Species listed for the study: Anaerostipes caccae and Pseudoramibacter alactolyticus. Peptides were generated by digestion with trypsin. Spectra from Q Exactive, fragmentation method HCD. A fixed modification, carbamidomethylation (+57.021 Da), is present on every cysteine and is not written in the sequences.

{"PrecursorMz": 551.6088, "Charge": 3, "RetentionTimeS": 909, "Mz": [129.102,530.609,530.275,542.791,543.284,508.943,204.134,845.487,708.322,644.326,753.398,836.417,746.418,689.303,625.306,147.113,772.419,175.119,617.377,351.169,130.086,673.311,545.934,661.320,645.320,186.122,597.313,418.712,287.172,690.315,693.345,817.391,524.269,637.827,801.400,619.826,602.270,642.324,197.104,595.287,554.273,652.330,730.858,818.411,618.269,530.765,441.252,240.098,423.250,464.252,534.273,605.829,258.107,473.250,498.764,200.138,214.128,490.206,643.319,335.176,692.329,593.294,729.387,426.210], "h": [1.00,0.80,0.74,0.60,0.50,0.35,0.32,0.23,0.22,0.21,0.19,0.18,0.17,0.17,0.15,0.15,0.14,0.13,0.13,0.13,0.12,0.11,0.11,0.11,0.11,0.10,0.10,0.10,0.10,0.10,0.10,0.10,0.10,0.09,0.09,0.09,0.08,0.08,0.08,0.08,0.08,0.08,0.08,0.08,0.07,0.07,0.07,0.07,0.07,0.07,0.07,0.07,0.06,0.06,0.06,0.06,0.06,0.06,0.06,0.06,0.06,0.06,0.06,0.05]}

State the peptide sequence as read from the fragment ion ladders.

Converting the precursor at m/z 551.6088 (3+) to neutral mass gives 1651.805 Da.

With water plus a proton (19.018) as the starting point, the y ladder from the C-terminus reads:
y1 147.113: +128.095 = K
y2 204.134: +57.021 = G
y3 351.169: +147.035 = M(+15.99)
y4 464.252: +113.083 = L/I
y5 593.294: +129.042 = E
y6 708.322: +115.028 = D
y7 836.417: +128.095 = K
Delta mass, final y ion to intact peptide (MH+): 816.39 = an open gap

Reading the b ions from the N-terminus, with a proton (1.007) as the start:
b2 214.128: +213.121 = possibly G + R, or N + V
b4 490.206: +276.078 = possibly E + M(+15.99)
b5 618.269: +128.063 = Q
b6 689.303: +71.034 = A
b7 817.391: +128.088 = K

What the steps support is (213.121 Da)(276.078 Da)QAKKDELM(+15.99)GK; they leave the rest open. L is written for L/I.

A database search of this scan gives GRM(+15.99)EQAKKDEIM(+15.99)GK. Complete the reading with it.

213.121: GR, 213.123 by calculation
276.078: M(+15.99)E, 276.078 by calculation
The whole peptide comes to 1651.802 Da, against 1651.805 measured.

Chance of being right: 0.99
Peak annotations:
| m/z | ion |
|---|---|
| 147.113 | y1 +K |
| 204.134 | y2 +G |
| 351.169 | y3 +M(+15.99) |
| 464.252 | y4 +I |
| 593.294 | y5 +E |
| 708.322 | y6 +D |
| 836.417 | y7 +K |
| 418.712 | y7 2+ |
| 214.128 | b2 +GR |
| 490.206 | b4 +M(+15.99)E |
| 618.269 | b5 +Q |
| 689.303 | b6 +A |
| 817.391 | b7 +K |
| 473.250 | b8 2+ +K |
| 530.765 | b9 2+ +D |
| 595.287 | b10 2+ +E |
| 129.102 | y1-H2O |
| 130.086 | y1-NH3 |
| 186.122 | y2-H2O |
| 287.172 | y3-CH4SO |
| 644.326 | y6-CH4SO |
| 690.315 | y6-H2O |
| 772.419 | y7-CH4SO |
| 818.411 | y7-H2O |
| 637.827 | y11-H2O 2+ |
| 197.104 | b2-NH3 |
| 426.210 | b4-CH4SO |
| 625.306 | b6-CH4SO |
| 753.398 | b7-CH4SO |
| 643.319 | b11-NH3 2+ |
| 530.275 | precursor-CH4SO 3+ |
| 545.934 | precursor-NH3 3+ |
| 530.609 | precursor-CH4SO 3+ 13C |